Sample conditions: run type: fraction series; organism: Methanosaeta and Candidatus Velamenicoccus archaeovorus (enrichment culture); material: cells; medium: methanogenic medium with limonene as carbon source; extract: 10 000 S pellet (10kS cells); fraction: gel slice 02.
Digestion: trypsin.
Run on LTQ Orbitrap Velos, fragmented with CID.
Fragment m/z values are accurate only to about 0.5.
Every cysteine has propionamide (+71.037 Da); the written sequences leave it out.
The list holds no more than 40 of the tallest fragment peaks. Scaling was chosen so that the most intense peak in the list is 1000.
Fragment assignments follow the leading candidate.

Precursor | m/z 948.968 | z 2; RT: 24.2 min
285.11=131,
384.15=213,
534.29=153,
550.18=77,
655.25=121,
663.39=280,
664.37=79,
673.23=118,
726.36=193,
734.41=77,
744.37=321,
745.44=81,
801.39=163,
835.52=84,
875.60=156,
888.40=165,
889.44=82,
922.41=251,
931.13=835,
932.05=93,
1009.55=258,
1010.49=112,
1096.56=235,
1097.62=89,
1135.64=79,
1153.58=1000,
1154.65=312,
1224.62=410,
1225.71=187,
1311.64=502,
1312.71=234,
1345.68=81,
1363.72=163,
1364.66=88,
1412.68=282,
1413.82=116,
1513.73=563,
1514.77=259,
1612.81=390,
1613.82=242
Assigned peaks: {"285.11": "b2", "384.15": "b3", "534.29": "y6", "655.25": "b6-H2O", "673.23": "b6", "726.36": "b7-H2O", "734.41": "y8", "744.37": "b7", "745.44": "b7 M+1", "801.39": "b8", "835.52": "y9", "875.60": "y19²⁺", "888.40": "b9", "889.44": "b9 M+1", "922.41": "y10", "1009.55": "y11", "1010.49": "y11 M+1", "1096.56": "y12", "1097.62": "y12 M+1", "1153.58": "y13", "1154.65": "y13 M+1", "1224.62": "y14", "1225.71": "y14 M+1", "1311.64": "y15", "1312.71": "y15 M+1", "1345.68": "b14-H2O", "1363.72": "b14", "1364.66": "b14 M+1", "1412.68": "y16", "1413.82": "y16 M+1", "1513.73": "y17", "1514.77": "y17 M+1", "1612.81": "y18", "1613.82": "y18 M+1"}
Best candidate: FHVTTSAGSSSTTVTAGGTK
Match confidence: almost certain, 99%
PTMs: none
Chemical formula: C79H129N23O31
Matched intensity: 84%
Precursor neutral mass: 1895.921 Da
Stretches of unproven order: T13-V14, T15-K20